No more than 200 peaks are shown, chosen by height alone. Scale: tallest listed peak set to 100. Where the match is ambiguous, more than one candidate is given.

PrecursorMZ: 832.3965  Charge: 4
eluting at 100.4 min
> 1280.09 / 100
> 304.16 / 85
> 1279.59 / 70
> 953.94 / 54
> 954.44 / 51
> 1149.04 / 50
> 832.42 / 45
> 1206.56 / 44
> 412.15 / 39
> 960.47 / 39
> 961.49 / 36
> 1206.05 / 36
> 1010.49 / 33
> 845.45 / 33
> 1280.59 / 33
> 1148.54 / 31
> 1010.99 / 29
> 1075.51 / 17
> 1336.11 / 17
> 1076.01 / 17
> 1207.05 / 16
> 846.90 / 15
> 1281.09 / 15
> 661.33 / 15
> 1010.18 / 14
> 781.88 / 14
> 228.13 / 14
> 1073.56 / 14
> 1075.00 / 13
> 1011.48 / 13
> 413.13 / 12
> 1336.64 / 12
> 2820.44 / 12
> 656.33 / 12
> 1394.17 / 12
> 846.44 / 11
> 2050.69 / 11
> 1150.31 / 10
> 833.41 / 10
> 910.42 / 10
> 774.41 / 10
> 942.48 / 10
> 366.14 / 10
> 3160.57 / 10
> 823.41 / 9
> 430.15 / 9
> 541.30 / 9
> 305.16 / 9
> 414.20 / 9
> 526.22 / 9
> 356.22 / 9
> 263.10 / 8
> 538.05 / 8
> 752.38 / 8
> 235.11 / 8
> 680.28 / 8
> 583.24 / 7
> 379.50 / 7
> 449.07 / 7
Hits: {"IIENADIFDFELSQEDMDKIDALNKDER": "99%"}
Bond coverage: 17 of 27
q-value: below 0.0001
From protein: Glyoxal reductase (yvgN, O32210)
Stretches of unproven order: I1-E3, N4-A5, Q14-E15, D16-K19, N24-D26, E27-R28
Ions assigned: y(2)+ (304.16), y(5)+ (661.33), y(6)+ (774.41), y(7)+ (845.45), y(8)+ (960.47), y(9)+ (1073.56), y(13)++ (781.88), y(15)++ (910.42), y(16)++ (953.94), y(17)++ (1010.49), y(18)++ (1075.00), y(19)++ (1148.54), y(20)++ (1206.05), y(21)++ (1279.59), y(22)++ (1336.11), b(3)+ (356.22), b(5)+ (541.30), b(6)+ (656.33), y(8)-H2O+ (942.48), b(7)-NH3+ (752.38), internal LN (228.13), internal FD-CO (235.11), internal FD (263.10), internal NADI (414.20), internal ENAD (430.15), y(2)+ isotope (305.16), y(16)++ isotope (954.44), y(17)++ isotope (1010.99), y(18)++ isotope (1075.51), y(18)++ 2nd isotope (1076.01), y(19)++ isotope (1149.04), y(20)++ isotope (1206.56), y(20)++ 2nd isotope (1207.05), y(21)++ isotope (1280.09), y(21)++ 2nd isotope (1280.59), y(21)++ 3rd isotope (1281.09)

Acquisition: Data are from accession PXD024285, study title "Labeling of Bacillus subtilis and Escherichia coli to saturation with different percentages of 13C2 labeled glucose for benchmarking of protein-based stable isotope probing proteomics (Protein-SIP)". The study's record names Escherichia coli and Bacillus subtilis subsp. subtilis 6051-HGW. Recorded for this sample: strain: ATCC 6051; material: cells; medium: Bacillus minimal medium with glucose; treatment: glucose-2-13C labeling; dose: 0% 13C2 glucose (natural abundance). The digesting enzyme was trypsin. Spectra from Q Exactive Plus, fragmentation method HCD.